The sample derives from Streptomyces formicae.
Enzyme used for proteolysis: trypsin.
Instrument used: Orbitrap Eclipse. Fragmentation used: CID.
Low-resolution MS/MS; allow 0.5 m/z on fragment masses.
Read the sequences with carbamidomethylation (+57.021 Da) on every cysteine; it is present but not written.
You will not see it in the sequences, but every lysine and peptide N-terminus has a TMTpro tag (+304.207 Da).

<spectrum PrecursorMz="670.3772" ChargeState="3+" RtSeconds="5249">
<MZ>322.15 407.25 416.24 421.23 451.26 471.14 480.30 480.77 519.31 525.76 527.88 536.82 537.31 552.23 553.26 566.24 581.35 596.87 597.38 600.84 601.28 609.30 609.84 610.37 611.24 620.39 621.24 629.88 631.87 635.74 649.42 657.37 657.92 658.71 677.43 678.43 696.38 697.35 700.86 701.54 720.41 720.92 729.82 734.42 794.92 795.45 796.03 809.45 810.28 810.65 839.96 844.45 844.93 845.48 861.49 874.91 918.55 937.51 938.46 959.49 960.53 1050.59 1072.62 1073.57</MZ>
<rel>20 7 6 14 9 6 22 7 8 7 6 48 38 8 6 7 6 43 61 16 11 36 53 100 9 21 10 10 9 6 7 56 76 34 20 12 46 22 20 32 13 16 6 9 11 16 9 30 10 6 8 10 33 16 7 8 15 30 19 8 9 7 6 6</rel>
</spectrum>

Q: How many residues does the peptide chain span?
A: Residues: 16.

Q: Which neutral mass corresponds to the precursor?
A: With 1.00728 as the proton mass, (m/z − 1.00728) × 3 = 2008.110 Da.

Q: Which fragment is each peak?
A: y2 +FR = 322.15, y3 +V = 421.23, y4 +M = 552.23, y5 +G = 609.30, y6 +S = 696.38, y7 +L = 809.45, y8 +Q = 937.51, y9 +L = 1050.59, y9²⁺ = 525.76, b2 +TL = 519.31, b3 +T = 620.39, b4 +G = 677.43, b7 +PGQ = 959.49, b8 +L = 1072.62, b8²⁺ = 536.82, b9²⁺ +Q = 600.84, b10²⁺ +L = 657.37, b11²⁺ +S = 700.86, b13²⁺ +GM = 794.92, b14²⁺ +V = 844.93, b8-H2O²⁺ = 527.88, b12-H2O²⁺ = 720.41, b3 iso1 = 621.24, y6 iso1 = 697.35, y7 iso1 = 810.28, y8 iso1 = 938.46

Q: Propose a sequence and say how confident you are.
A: TLTGPGQLQLSGMVFR
Assignment confidence: 99%